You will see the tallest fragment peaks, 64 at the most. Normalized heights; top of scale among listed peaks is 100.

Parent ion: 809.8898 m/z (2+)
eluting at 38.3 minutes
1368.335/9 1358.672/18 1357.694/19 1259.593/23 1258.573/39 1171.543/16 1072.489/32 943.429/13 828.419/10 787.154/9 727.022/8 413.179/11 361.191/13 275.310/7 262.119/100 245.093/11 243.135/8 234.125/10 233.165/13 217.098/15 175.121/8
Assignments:
y6	828.419
y7 +D	943.429
y8 +E	1072.489
y9 +V	1171.543
y10 +S	1258.573
b2 +FN	262.119
b3 +V	361.191
b2-NH3	245.093
a2	234.125
int EL	243.135
Assignment: FNVSVEDFYEELK (99%)
Modified residues: none
Calculated monoisotopic mass: 1617.7563 Da
Precursor mass error: +5.4 ppm
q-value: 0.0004
Precursor neutral mass: 1617.765 Da
Residues whose order the peaks leave open: F1-N2, F8-K13

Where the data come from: Recorded for this sample: organism: Plasmodium falciparum; strain: NF54; extract: streptavidin pull-down of biotinylated proteins; method: nanoLC-MS/MS Orbitrap Exploris 480 DDA positive mode. The proteins underwent trypsin digestion. Frag. method: HCD.